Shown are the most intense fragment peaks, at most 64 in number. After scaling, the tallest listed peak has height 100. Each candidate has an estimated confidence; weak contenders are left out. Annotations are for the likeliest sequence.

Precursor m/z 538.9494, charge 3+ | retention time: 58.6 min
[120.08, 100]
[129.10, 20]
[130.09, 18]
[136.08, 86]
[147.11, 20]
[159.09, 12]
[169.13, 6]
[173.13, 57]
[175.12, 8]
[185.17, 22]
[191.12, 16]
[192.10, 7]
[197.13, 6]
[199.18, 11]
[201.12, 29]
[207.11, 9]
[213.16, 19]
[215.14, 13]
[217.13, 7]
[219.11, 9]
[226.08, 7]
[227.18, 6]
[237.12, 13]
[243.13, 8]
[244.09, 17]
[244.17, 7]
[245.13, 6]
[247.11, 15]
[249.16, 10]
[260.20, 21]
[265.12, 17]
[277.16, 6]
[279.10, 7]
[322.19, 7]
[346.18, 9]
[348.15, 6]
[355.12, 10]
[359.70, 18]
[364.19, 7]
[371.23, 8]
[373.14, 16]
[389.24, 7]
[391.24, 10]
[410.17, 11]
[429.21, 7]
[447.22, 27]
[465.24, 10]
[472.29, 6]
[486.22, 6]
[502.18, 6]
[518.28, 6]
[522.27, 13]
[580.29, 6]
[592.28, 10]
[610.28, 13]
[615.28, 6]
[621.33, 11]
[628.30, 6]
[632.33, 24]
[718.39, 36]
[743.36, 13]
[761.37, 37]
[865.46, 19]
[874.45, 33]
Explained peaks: immonium Y 136.08; a2 173.13; y6 761.37; y7 874.45; b2 201.12; b4-H2O 447.22; y5 632.33; y2 260.20; y1-H2O 129.10; y1 147.11; y1-NH3 130.09; int(YT) 265.12; int(EN) 244.09; int(ENE) 373.14; int(YT-H2O) 247.11; int(LE-CO) 215.14; b5-H2O 610.28; int(YT-CO) 237.12; y6-H2O 743.36; int(IL-CO) 199.18; b4 465.24; int(YI-CO) 249.16; int(ENE-H2O) 355.12; b3-H2O 346.18; y3-H2O 371.23; int(LE) 243.13; b3 364.19; int(EN-H2O) 226.08; y7-NH3++ 429.21; y3 389.24; int(IL) 227.18; int(YI) 277.16; y4 518.28; int(LENE) 486.22; int(ENEE) 502.18; b5 628.30
Matches: {"TVYTYILENEELK": "confident, 99%"}
Formula: C74H115N15O25 | Precursor error: +4.6 ppm | Explained intensity: 61% | Residues whose order the peaks leave open: T1-V2

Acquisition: Digestion protease: trypsin. Fragmentation was carried out by HCD.